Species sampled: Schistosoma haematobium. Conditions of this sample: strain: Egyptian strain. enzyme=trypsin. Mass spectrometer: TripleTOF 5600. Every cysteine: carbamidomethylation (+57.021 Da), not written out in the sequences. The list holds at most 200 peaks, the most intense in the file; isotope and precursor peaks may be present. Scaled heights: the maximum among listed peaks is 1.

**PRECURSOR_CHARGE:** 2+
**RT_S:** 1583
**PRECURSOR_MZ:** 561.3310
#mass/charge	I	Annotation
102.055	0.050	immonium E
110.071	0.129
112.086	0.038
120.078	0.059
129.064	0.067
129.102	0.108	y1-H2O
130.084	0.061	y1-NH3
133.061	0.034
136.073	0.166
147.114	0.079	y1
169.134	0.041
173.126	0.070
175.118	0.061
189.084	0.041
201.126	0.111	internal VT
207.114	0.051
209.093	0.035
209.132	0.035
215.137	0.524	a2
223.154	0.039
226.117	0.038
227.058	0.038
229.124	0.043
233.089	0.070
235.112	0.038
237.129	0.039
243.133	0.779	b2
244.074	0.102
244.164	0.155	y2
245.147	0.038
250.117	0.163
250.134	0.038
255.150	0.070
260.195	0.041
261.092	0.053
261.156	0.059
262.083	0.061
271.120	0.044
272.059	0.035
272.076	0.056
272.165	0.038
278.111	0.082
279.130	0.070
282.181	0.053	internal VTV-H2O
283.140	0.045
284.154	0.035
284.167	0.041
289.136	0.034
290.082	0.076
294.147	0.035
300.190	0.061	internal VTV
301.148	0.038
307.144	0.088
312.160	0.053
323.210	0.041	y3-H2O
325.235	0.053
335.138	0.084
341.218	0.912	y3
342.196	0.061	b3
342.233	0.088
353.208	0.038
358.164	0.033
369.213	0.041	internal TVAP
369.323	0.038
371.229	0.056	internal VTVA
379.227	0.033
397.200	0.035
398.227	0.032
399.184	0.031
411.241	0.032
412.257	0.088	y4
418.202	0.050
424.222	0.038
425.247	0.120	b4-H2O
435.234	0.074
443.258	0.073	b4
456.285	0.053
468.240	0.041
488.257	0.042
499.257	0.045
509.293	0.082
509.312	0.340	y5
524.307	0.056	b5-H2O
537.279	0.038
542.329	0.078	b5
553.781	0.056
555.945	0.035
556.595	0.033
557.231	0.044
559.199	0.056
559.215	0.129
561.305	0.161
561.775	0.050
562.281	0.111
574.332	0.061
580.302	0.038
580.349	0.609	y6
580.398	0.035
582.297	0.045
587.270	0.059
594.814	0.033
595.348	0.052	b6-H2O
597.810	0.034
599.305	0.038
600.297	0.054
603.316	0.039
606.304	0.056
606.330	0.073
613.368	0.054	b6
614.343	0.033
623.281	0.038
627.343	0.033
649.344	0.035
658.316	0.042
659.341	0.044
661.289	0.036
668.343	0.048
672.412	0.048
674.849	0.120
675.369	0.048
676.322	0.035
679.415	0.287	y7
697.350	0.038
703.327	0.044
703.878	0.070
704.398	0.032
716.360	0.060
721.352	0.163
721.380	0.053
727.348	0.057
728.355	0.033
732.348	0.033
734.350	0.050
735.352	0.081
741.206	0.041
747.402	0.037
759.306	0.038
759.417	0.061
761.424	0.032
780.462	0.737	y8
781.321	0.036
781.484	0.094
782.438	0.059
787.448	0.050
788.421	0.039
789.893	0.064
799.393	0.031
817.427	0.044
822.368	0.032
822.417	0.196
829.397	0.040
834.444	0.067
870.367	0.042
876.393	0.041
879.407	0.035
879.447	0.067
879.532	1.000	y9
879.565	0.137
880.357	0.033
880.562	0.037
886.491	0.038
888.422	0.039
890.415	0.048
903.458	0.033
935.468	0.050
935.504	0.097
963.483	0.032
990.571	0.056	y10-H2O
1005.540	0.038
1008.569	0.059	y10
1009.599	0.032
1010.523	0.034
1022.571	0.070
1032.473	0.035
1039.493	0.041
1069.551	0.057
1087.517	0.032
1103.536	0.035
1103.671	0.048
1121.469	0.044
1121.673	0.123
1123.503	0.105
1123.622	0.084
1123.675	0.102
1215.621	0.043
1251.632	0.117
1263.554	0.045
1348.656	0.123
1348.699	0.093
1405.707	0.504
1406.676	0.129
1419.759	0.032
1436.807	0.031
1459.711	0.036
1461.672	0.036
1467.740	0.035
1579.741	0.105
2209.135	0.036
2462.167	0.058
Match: LEVTVAPAPPK [99%]
Modified residues: none | Formula: C52H88N12O15 | Calculated monoisotopic mass: 1120.6492 Da | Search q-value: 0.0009 | Measured neutral mass: 1120.647 Da